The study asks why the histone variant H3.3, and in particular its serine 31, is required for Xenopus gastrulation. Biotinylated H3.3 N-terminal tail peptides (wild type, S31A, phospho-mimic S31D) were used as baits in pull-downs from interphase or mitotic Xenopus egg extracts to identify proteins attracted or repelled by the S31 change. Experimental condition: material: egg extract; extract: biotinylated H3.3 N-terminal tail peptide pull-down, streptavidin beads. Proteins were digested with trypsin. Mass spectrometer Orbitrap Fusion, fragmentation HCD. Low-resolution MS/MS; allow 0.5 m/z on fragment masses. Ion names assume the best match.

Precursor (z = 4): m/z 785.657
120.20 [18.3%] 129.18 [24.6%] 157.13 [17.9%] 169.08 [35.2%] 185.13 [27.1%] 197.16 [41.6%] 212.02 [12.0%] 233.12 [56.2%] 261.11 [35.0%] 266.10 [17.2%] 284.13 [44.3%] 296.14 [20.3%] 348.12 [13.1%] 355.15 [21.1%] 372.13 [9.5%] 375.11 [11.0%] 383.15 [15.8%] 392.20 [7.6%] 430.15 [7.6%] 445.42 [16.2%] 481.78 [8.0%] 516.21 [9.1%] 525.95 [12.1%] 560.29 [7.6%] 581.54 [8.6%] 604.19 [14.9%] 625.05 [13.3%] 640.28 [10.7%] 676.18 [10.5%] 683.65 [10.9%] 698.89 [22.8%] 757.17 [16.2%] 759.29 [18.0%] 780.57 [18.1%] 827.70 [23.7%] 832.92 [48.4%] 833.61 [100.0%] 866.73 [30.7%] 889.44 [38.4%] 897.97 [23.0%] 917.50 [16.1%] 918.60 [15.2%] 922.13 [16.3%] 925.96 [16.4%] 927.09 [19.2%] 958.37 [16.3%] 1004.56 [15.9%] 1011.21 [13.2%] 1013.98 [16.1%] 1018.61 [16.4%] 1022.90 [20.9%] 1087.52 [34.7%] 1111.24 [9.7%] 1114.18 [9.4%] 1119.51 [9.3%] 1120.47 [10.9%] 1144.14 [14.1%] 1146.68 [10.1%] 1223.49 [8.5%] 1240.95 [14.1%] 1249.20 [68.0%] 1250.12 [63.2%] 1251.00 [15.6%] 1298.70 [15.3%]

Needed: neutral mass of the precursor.
The value is 3138.599 Da, the product of (m/z − 1.00728) and 4.

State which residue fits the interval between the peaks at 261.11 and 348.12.
With a residue mass of 87.03, serine (S) matches the gap of 87.01.

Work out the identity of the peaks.
* 516.21 = y4
* 889.44 = y7
* 1018.61 = y8
* 1146.68 = y9
* 897.97 = y14++
* 1004.56 = y16++
* 1249.20 = y20++
* 1298.70 = y21++
* 261.11 = b2
* 348.12 = b3
* 129.18 = y1-H2O
* 233.12 = a2
* 445.42 = y7++ or b4
* 120.20 = imm. F

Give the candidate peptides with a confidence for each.
FLSPVVPNYDNVHPNYHKEPYLQQLK
Assignment confidence: 0.99

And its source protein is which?
Eukaryotic translation initiation factor 3 subunit L (eif3l.S, A0A8J0V7Q3), residues 421 to 446; it is shared, with other genes numbering 1.

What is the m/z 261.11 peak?
The ion observed at m/z 261.11 is b2. It represents the first 2 residues (FL), charge 1+.